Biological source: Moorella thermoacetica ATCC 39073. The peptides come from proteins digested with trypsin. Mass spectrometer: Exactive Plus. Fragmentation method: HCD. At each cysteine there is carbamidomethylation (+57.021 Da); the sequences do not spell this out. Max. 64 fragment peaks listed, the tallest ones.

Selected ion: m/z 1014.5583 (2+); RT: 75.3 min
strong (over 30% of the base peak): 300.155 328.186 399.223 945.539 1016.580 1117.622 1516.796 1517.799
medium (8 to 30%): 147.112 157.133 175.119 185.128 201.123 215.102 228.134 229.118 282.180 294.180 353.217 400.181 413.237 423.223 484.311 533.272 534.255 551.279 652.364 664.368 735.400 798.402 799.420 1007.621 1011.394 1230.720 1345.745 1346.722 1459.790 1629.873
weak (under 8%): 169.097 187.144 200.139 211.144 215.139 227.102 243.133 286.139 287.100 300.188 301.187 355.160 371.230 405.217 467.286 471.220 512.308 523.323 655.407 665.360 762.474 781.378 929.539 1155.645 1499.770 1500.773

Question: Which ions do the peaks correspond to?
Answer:
m/z 147.112: y1 +K
m/z 294.180: y2 +F
m/z 423.223: y3 +E
m/z 551.279: y4 +Q
m/z 664.368: y5 +I
m/z 735.400: y6 +A
m/z 945.539: y8 +PL
m/z 1016.580: y9 +A
m/z 1117.622: y10 +T
m/z 1230.720: y11 +I
m/z 1345.745: y12 +D
m/z 1459.790: y13 +N
m/z 1516.796: y14 +G
m/z 1629.873: y15 +L
m/z 215.102: b2 +VD
m/z 328.186: b3 +L
m/z 399.223: b4 +A
m/z 512.308: b5 +L
m/z 798.402: b8 +GND
m/z 405.217: y3-H2O
m/z 533.272: y4-H2O
m/z 534.255: y4-NH3
m/z 1499.770: y14-NH3
m/z 665.360: b7-H2O
m/z 781.378: b8-NH3
m/z 1346.722: b14-H2O
m/z 300.188: a3
m/z 371.230: a4
m/z 484.311: a5
m/z 157.133: int(LA-CO)
m/z 169.097: int(AP)
m/z 185.128: int(LA)
m/z 187.144: int(IT-CO)
m/z 201.123: int(DL-CO)
m/z 211.144: int(PL)
m/z 215.139: int(IT)
m/z 229.118: int(DL)
m/z 282.180: int(APL)
m/z 287.100: int(GND)
m/z 300.155: int(DLA)
m/z 353.217: int(APLA)
m/z 400.181: int(LGND)
m/z 413.237: int(DLAL)
m/z 523.323: int(PLAIQ)
m/z 652.364: int(PLAIQE)
m/z 1500.773: y14-NH3+i
m/z 1517.799: y14+i

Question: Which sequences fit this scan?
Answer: VDLALGNDITAPLAIQEFK [99%]

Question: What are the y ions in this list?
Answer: y1, y2, y3, y4, y5, y6, y8, y9, y10, y11, y12, y13, y14 and y15.

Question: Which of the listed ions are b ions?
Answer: b2, b3, b4, b5 and b8.